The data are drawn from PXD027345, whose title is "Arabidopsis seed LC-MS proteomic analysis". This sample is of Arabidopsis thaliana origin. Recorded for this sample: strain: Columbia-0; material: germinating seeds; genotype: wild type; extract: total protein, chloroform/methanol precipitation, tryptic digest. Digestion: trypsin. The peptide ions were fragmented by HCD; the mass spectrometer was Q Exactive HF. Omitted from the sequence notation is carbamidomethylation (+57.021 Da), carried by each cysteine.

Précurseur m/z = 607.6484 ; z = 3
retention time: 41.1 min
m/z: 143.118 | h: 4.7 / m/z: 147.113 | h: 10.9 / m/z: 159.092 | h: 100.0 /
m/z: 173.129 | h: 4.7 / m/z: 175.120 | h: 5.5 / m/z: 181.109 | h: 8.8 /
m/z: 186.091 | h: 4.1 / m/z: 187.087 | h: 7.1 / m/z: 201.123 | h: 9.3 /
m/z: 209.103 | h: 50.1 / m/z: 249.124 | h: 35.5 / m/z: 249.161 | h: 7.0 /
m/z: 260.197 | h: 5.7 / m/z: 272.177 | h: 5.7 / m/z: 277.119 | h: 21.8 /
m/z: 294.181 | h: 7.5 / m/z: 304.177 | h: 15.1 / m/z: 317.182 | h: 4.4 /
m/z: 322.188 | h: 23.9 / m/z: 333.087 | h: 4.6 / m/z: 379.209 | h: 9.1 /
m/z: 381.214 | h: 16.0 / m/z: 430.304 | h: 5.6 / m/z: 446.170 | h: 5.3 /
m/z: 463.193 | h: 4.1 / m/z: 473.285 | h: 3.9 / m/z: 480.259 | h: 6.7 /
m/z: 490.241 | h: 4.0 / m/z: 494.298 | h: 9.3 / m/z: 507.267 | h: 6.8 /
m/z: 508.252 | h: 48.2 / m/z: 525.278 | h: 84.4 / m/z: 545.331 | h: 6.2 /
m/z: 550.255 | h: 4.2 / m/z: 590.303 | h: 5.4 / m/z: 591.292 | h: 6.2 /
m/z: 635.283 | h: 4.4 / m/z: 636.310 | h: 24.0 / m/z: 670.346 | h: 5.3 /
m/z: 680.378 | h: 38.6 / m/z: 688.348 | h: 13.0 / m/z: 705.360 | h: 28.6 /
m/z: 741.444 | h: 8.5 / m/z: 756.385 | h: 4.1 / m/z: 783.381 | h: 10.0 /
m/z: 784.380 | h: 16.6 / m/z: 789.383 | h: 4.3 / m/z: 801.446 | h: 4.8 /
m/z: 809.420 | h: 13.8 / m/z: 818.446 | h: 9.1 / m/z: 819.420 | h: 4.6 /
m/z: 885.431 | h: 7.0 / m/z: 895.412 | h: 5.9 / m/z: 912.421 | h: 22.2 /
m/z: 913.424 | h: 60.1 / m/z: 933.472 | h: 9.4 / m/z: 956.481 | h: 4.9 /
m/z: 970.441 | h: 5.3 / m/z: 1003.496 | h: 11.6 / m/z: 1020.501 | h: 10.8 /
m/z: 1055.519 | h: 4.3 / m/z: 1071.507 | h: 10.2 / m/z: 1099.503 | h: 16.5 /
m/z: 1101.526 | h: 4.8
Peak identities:
mz,ion
147.11,y1
260.20,y2
430.30,y4
545.33,y5
670.35,b6-H2O
688.35,b6
705.36,y6
818.45,y7
933.47,y8
1003.50,b9
1020.50,y9
Plausible peptides:
1. SKIETELSDICDGILK - 0.90
Mods: only the fixed ones
Elemental formula: C77H133N19O29S
Calculated monoisotopic mass: 1819.9237 Da
Matched intensity: 13%
Bonds covered: 9 of 15
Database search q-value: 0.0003
Order taken from the database: S1-E6, G13-I14